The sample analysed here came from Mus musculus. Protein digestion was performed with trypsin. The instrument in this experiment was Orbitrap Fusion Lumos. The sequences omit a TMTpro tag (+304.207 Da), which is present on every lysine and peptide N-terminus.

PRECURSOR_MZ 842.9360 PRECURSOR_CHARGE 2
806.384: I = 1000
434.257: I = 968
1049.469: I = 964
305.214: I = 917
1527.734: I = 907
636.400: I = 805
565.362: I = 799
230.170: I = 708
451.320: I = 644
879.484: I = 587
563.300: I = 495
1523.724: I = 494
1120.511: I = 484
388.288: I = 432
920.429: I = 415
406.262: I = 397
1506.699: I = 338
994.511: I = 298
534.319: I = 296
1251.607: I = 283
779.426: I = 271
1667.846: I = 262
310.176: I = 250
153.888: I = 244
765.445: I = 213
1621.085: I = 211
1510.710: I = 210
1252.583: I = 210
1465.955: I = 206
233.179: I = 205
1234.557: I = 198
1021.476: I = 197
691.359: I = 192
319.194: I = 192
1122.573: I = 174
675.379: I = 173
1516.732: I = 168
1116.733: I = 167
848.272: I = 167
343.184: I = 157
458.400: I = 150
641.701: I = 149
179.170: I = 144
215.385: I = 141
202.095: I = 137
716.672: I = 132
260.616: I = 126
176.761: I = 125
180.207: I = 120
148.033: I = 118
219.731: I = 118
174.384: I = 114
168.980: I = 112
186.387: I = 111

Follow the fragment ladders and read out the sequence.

The precursor at m/z 842.9360, charge 2+, has a neutral mass of 1683.857 Da.

y fragments, read from the C-terminus, starting with one water and one proton (19.018):
y1 451.320: +432.302 = K(+304.21)
y2 565.362: +114.042 = N
y3 636.400: +71.038 = A
y4 765.445: +129.045 = E
y5 879.484: +114.039 = N
y6 994.511: +115.027 = D
y7 1122.573: +128.062 = Q
y8 1251.607: +129.034 = E
Whole peptide (MH+) minus the last y ion: 433.26 = E with the terminal +304.21

b ladder as read from the N-terminus, with a proton (1.007) as the base:
b1 434.257: +433.250 = E with the terminal +304.21
b2 563.300: +129.043 = E
b3 691.359: +128.059 = Q
b4 806.384: +115.025 = D
b5 920.429: +114.045 = N
b6 1049.469: +129.040 = E
b7 1120.511: +71.042 = A
b8 1234.557: +114.046 = N
Mass difference, last b ion to MH+ minus H2O: 432.30 = K(+304.21)

Matched peptide: EEQDNEANK. Calculated mass: 1683.856 Da.

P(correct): 0.99
Peak identities: 451.320: y1, 565.362: y2, 636.400: y3, 765.445: y4, 879.484: y5, 994.511: y6, 1122.573: y7, 1251.607: y8, 434.257: b1, 563.300: b2, 691.359: b3, 806.384: b4, 920.429: b5, 1049.469: b6, 1120.511: b7, 1234.557: b8, 406.262: a1, 1021.476: a6, 305.214: cleaved tag